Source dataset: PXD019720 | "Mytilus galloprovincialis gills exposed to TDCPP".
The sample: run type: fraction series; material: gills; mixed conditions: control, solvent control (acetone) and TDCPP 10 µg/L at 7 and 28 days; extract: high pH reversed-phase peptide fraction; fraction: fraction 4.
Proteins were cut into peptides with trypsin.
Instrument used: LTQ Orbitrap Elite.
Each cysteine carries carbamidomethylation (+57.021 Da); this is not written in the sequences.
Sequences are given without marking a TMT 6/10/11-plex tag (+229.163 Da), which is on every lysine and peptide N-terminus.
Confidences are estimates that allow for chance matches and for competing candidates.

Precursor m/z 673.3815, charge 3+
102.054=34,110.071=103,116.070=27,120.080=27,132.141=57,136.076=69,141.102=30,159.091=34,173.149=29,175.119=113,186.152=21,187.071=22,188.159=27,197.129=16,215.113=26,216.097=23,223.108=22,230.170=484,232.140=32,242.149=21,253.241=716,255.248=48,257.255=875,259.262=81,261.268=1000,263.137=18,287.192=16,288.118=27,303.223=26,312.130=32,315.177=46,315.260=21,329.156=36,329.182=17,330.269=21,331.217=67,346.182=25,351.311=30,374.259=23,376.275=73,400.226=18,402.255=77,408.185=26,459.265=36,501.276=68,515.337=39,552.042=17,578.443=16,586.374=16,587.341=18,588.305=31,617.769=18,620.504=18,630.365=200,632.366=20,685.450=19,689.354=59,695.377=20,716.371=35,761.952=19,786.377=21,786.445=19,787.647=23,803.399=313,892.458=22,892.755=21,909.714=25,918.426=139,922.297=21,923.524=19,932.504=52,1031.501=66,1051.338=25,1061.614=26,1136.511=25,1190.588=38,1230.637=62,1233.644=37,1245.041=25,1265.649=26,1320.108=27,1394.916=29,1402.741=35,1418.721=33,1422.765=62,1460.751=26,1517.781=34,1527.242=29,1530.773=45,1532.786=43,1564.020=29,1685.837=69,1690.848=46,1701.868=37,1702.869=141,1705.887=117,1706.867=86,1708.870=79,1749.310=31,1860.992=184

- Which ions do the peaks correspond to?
  175.119 is y1 | 232.140 is y2 | 346.182 is y3 | 459.265 is y4 | 588.305 is y5 | 689.354 is y6 | 803.399 is y7 | 918.426 is y8 | 1031.501 is y9 | 331.217 is b1 | 402.255 is b2 | 515.337 is b3 | 630.365 is b4 | 215.113 is y2-17 | 329.156 is y3-17 | 786.377 is y7-17 | 303.223 is a1 | 374.259 is a2 | 102.054 is E immonium | 230.170 is tag ion

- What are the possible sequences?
  TALDKLDNTEINGR
Confidence: high, 99%
Also possible: none in contention